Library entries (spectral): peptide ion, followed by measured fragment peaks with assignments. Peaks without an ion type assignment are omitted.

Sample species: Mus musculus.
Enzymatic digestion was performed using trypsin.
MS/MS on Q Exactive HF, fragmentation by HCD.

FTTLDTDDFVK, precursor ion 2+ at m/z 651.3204
    120.081		1000 "imm. F"
    129.103		810 "y1-H2O"
    130.087		217 "y1-NH3"
    147.113		238 "y1"
    221.129		222 "a2"
    231.113		208 "b2-H2O"
    246.181		84 "y2"
    249.123		46 "b2"
    332.109		90 "int. DTD"
    332.161		132 "b3-H2O"
    393.250		100 "y3"
    447.136		101 "int. DTDD"
    508.278		76 "y4"
    724.352		79 "y6"
    839.381		178 "y7"
    952.460		106 "y8"
    1053.506		82 "y9"
Conf.: almost certain, 99%